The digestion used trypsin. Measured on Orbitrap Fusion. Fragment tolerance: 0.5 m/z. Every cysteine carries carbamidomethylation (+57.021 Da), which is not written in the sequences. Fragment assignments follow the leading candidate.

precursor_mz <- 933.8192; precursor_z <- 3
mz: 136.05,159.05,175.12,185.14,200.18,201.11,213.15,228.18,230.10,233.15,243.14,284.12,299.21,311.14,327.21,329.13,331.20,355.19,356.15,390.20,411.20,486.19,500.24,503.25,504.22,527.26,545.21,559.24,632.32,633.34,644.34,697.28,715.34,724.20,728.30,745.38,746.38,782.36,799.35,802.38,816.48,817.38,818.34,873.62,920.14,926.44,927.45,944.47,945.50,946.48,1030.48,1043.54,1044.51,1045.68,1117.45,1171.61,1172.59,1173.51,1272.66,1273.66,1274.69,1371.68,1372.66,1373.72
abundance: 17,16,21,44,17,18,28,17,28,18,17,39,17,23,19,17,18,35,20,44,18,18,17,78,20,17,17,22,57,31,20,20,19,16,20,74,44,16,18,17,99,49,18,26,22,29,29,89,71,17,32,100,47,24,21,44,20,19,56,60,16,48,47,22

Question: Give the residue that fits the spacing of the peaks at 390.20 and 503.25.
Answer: The residue mass of leucine or isoleucine (L/I) is 113.08, which matches the gap of 113.05.

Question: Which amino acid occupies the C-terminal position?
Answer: That is arginine (R).

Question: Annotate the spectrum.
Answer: {"y1": 175.12, "y3": 390.20, "y4": 503.25, "y5": 632.32, "y6": 745.38, "y7": 816.48, "y8": 944.47, "y9": 1043.54, "y10": 1171.61, "y11": 1272.66, "y12": 1371.68, "b2": 213.15, "b3": 284.12, "b4": 355.19, "b7": 644.34, "b8": 715.34, "b10": 1030.48, "y6-NH3": 728.30, "y7-NH3": 799.35, "y8-H2O": 926.44, "y8-NH3": 927.45, "b8-H2O": 697.28, "a2": 185.14, "a4": 327.21, "b5 or y4-NH3": 486.19, "imm(W)": 159.05, "y4 M+1": 504.22, "y5 M+1": 633.34, "y6 M+1": 746.38, "y7 M+1": 817.38, "y9 M+1": 1044.51, "y10 M+1": 1172.59, "y12 M+1": 1372.66}

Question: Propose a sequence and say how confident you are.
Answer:
1) VIAAMTGAWENQGVVTQVQALEINTR (99%)

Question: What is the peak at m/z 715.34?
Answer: Peak at m/z 715.34, assigned b8: the first 8 residues (VIAAMTGA), charge 1+.

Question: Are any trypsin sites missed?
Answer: Missed cleavages: none.